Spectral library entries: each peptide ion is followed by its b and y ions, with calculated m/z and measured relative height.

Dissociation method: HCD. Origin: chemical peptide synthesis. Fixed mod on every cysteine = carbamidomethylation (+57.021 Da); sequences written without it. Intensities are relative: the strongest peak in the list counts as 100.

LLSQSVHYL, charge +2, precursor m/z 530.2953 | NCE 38
mass=132.10;height=3 y1
mass=227.18;height=37 b2
mass=266.15;height=3 y4++
mass=295.17;height=21 y2
mass=314.21;height=3 b3
mass=432.22;height=100 y3
mass=531.29;height=7 y4
mass=618.32;height=19 y5
mass=746.38;height=4 y6
mass=765.43;height=1 b7
mass=833.42;height=41 y7
mass=928.49;height=2 b8
mass=946.50;height=8 y8

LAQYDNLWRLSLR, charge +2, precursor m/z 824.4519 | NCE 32
mass=175.12;height=25 y1
mass=185.13;height=6 b2
mass=288.20;height=3 y2
mass=313.19;height=10 b3
mass=375.24;height=7 y3
mass=472.30;height=1 y7++
mass=476.25;height=1 b4
mass=488.32;height=9 y4
mass=529.32;height=100 y8++
mass=580.80;height=1 b9++
mass=586.83;height=4 y9++
mass=591.28;height=2 b5
mass=668.36;height=3 y10++
mass=705.32;height=2 b6
mass=732.39;height=6 y11++
mass=767.91;height=6 y12++
mass=818.40;height=3 b7
mass=830.50;height=3 y6
mass=1057.63;height=2 y8
mass=1160.58;height=5 b9
mass=1273.67;height=2 b10
mass=1360.70;height=3 b11
mass=1473.78;height=7 b12

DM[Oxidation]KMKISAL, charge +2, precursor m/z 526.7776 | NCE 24
mass=132.10;height=15 y1
mass=203.14;height=13 y2
mass=263.07;height=18 b2
mass=290.17;height=8 y3
mass=391.16;height=4 b3
mass=395.75;height=5 y7++
mass=403.26;height=5 y4
mass=425.71;height=5 b7++
mass=461.23;height=48 b8++
mass=469.26;height=100 y8++
mass=522.21;height=8 b4
mass=531.35;height=8 y5
mass=650.30;height=8 b5
mass=662.39;height=24 y6
mass=763.38;height=17 b6
mass=790.49;height=33 y7
mass=850.42;height=9 b7
mass=921.45;height=9 b8

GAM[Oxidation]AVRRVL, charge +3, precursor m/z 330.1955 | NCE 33
mass=129.07;height=31 b2
mass=132.10;height=10 y1
mass=231.17;height=2 y2
mass=272.19;height=3 y4++
mass=276.10;height=2 b3
mass=321.72;height=15 y5++
mass=357.24;height=100 y6++
mass=387.27;height=12 y3
mass=430.76;height=52 y7++
mass=466.28;height=7 y8++